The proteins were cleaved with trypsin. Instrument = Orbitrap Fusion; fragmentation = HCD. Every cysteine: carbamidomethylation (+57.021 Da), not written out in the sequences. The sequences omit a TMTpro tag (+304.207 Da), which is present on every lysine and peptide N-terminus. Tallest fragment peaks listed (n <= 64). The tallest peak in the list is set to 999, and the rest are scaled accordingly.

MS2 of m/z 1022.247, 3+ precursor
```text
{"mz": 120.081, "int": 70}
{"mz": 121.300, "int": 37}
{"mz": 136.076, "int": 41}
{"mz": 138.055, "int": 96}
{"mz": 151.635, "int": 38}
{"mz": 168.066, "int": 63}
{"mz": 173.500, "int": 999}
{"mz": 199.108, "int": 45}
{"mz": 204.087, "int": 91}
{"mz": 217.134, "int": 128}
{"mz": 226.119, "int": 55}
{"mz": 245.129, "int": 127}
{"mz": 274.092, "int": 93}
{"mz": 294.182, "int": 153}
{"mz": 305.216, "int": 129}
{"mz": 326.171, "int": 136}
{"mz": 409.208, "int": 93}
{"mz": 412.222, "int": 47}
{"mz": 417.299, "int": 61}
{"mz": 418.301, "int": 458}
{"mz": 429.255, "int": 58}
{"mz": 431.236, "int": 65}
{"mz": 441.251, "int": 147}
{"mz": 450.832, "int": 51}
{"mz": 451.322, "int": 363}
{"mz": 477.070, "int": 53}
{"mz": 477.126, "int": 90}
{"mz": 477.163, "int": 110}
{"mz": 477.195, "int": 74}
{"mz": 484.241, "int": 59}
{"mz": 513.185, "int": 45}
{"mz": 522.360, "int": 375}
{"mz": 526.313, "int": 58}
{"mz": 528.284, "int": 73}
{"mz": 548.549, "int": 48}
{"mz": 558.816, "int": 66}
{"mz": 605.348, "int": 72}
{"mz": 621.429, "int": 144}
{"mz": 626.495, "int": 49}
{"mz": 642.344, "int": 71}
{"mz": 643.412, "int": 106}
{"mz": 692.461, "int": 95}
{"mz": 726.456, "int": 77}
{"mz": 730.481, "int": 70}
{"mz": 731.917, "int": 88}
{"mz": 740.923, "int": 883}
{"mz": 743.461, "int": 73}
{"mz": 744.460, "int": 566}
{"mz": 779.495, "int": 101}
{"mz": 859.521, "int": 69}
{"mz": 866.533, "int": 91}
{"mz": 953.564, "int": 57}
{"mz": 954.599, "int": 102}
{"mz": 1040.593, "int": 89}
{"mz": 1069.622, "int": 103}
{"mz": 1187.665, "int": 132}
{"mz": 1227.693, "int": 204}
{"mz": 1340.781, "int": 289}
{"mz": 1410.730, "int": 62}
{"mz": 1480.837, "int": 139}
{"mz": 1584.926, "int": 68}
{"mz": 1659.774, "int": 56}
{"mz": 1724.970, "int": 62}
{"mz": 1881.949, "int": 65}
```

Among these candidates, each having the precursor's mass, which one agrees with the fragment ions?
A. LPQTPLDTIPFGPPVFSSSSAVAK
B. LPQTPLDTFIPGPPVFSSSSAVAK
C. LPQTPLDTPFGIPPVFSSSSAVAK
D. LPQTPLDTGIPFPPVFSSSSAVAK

D, peptide LPQTPLDTGIPFPPVFSSSSAVAK.

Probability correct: 99%
Peaks accounted for:
  451.322 y1
  522.360 y2
  621.429 y3
  692.461 y4
  779.495 y5
  866.533 y6
  953.564 y7
  1040.593 y8
  1187.665 y9
  1480.837 y12
  740.923 y12²⁺
  1724.970 y14
  418.301 b1
  643.412 b3
  744.460 b4
  954.599 b6
  1069.622 b7
  1227.693 b9
  1340.781 b10
  731.917 y12-H2O²⁺
  726.456 b4-H2O
  199.108 TP internal
  217.134 PF-CO internal
  226.119 PQ internal
  245.129 PF internal
  294.182 PPV internal
  326.171 PLD internal
  441.251 FPPV internal
  484.241 PLDTG internal
  528.284 PPVFS internal
  120.081 immonium F
  305.216 whole tag